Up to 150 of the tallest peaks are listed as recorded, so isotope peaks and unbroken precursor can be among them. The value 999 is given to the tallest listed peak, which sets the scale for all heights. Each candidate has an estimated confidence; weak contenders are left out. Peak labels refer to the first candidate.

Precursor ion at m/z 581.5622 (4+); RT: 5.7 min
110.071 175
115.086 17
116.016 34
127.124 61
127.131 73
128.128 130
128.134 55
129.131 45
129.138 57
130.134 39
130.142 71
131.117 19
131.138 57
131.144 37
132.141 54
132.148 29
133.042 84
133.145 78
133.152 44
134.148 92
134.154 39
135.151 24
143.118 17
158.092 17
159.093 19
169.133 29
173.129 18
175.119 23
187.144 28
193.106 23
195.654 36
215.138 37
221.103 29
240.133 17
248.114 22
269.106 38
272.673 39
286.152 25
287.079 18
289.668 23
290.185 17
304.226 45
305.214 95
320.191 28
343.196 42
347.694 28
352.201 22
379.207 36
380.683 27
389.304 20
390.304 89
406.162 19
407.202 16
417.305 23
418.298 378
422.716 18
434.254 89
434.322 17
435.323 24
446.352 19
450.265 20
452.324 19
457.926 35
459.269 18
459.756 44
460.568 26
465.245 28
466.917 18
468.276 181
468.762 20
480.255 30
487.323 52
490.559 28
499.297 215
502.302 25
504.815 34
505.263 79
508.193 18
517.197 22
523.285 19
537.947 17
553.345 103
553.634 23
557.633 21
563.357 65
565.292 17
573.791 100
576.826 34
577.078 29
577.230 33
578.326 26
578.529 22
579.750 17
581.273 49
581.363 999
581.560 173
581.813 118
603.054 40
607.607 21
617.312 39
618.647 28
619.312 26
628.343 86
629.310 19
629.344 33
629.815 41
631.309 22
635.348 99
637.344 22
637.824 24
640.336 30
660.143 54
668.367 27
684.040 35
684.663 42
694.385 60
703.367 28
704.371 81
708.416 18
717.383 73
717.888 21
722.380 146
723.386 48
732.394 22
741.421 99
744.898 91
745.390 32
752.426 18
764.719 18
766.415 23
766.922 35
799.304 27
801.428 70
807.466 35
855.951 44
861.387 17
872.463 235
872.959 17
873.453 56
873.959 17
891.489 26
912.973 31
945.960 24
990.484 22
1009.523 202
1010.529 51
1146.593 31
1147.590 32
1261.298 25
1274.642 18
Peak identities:
110.071 → imm. H
127.124 → tag reporter
127.131 → tag reporter
128.128 → tag reporter
128.134 → tag reporter
129.131 → tag reporter
129.138 → tag reporter
130.134 → tag reporter
130.142 → tag reporter
131.138 → tag reporter
131.144 → tag reporter
132.141 → tag reporter
132.148 → tag reporter
133.042 → imm. C(cam)
133.145 → tag reporter
133.152 → tag reporter
134.148 → tag reporter
134.154 → tag reporter
135.151 → tag reporter
158.092 → y1-17
175.119 → y1
187.144 → internal-LT-28
215.138 → internal-LT
269.106 → internal-HM
286.152 → y2-17
305.214 → tag ion
343.196 → internal-TLQ
379.207 → internal-LQH
390.304 → a1
406.162 → internal-HHM
418.298 → b1
480.255 → internal-TLQH
499.297 → y4
505.263 → y8^2
573.791 → y9^2
578.326 → b2
581.560 → parent^4
581.813 → parent^4 M+1
628.343 → y5
629.310 → y10-17^2
629.344 → y5 M+1
635.348 → b3
637.824 → y10^2
694.385 → a4
704.371 → b4-18
717.383 → b10-18^2
717.888 → b10-18^2 M+1
722.380 → b4
723.386 → b4 M+1
741.421 → y6
744.898 → y12^2
801.428 → y13^2
872.463 → y7
873.453 → y15^2
873.959 → y15^2 M+1
912.973 → b13^2
1009.523 → y8
1010.529 → y8 M+1
1146.593 → y9
1147.590 → y9 M+1
1274.642 → y10
Top hit: [TMTpro]-IC[Carbamidomethyl]GSLTLQHHMLEPVQR, probability 99%
PTMs: a TMTpro tag on the N-terminus and carbamidomethylation on C2 | Molecular formula: C94[13C]7H168N28[15N]2O28S2 | Monoisotopic mass: 2322.2261 Da | Precursor error: -2.8 ppm | Matched intensity: 55% | Bond coverage: 13 of 16 | From protein: FYVE, RhoGEF and PH domain-containing protein 4 (FGD4, Q96M96) | Observed mass: 2322.220 Da | Stretches of unproven order: T6-L7, P14-Q16

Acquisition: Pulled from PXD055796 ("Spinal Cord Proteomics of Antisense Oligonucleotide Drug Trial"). The sample was sourced from Homo sapiens. Post-mortem spinal cord tissue from C9orf72 ALS patients treated with the antisense oligonucleotide BIIB078, untreated C9orf72 ALS cases and controls was profiled by global proteomics to assess target engagement and proteome changes. Samples were TMT-multiplexed in two batches, each fractionated offline by high-pH reversed-phase chromatography. Sample conditions: run type: fraction series; material: spinal cord tissue; extract: high-pH reversed-phase peptide fraction; fraction: 05. Enzyme used for proteolysis: trypsin. Instrument: Orbitrap Astral, HCD.